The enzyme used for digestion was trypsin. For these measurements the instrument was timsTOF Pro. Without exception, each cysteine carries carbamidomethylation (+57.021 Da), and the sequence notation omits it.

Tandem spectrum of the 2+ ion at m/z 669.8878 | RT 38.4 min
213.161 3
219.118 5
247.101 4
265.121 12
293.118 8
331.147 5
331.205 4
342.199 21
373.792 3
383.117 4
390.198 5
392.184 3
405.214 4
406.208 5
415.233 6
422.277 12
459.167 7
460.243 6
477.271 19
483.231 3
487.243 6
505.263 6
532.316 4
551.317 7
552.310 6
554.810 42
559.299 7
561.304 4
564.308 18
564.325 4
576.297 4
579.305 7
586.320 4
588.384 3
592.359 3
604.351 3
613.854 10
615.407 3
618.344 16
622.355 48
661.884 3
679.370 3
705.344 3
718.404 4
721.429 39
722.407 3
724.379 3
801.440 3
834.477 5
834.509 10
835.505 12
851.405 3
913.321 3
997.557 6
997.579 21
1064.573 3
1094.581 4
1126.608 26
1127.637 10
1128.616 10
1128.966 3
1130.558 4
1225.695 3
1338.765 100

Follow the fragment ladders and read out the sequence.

Neutral precursor mass: 1337.761 Da, from m/z 669.8878 at charge 2+.

y series, read from the C-terminus, starting from water plus a proton (19.018):
y? 422.277: +403.259 = a gap that this step does not resolve
y? 551.317: +129.040 = E
y? 622.355: +71.038 = A
y? 721.429: +99.074 = V
y? 834.509: +113.080 = L/I
y? 997.579: +163.070 = Y
y? 1126.608: +129.029 = E
y? 1225.695: +99.087 = V
Gap between the last y ion and the whole peptide (MH+): 113.07 = L/I

b ions read from the N-terminal end; the starting point is a proton (1.007):
b2 213.161: +212.154 = a gap, perhaps L/I + V
b3 342.199: +129.038 = E
b4 505.263: +163.064 = Y
b5 618.344: +113.081 = L/I
b? 1064.573: +446.229 = a gap that this step does not resolve
From the last b ion to the whole peptide (MH+ - H2O): 256.18 = tentatively K + K

From b 1064.573, y 422.277 and the neutral mass: 147.07 = F

So far the sequence reads LVEYLVAEF[256.18 Da], with masses in place of the unread parts. I and L are not distinguished.

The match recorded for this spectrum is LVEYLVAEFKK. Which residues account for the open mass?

256.18: KK, 256.190 by calculation
Peptide mass: 1337.759 Da (calculated).

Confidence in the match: near certain
Assignments:
213.161: b2
342.199: b3
392.184: int. VEY
405.214: int. EFK
422.277: y3
477.271: a4
505.263: b4
551.317: y4
554.810: y9-H2O²⁺
604.351: y5-H2O
618.344: b5
622.355: y5
721.429: y6
834.509: y7
997.579: y8
1064.573: b9
1126.608: y9
1225.695: y10
1338.765: parent